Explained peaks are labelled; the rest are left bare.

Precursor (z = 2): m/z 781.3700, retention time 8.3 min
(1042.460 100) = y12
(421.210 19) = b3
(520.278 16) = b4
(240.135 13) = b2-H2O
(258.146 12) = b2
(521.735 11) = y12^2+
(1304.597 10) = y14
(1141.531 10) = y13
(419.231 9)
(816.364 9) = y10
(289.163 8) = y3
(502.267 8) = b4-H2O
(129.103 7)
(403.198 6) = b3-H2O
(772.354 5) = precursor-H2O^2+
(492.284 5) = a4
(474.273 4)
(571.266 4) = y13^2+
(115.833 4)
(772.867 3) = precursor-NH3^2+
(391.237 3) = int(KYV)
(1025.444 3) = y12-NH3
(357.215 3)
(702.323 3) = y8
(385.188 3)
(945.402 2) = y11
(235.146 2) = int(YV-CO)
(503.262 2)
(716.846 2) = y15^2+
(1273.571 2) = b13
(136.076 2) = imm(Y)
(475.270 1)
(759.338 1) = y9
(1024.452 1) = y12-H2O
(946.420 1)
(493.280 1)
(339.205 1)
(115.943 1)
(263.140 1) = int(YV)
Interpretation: EKYVPEGGPSGGDGGR
ID confidence: 0.99
PTMs: none; Molecular formula: C65H100N20O25; Calculated monoisotopic mass: 1560.7168 Da; Intensity explained: 88%; Bonds covered: 9 of 15; From protein: GTPase Obg (obg, A0A8S0X2Q7); Protein positions: 25-40; Protein's organism: Acididesulfobacillus acetoxydans; Residues whose order the peaks leave open: P9-D13, G14-R16

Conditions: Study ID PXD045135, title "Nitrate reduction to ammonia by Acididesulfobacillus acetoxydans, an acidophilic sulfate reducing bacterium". The biological material was derived from Acididesulfobacillus acetoxydans. Acididesulfobacillus acetoxydans, an acidophilic sulfate reducer, was grown with nitrate or sulfate as electron acceptor to find enzymes of dissimilatory nitrate reduction to ammonium. Comparative proteomics of four biological replicates per condition was performed. Conditions of this sample: strain: DSM 29876; material: cells; medium: anoxic basal medium with glycerol and yeast extract; time: mid-exponential phase; treatment: nitrate as electron acceptor (20 mM nitrate). Digestion: trypsin. For these measurements the instrument was Orbitrap Exploris 480 and fragmentation was done by HCD.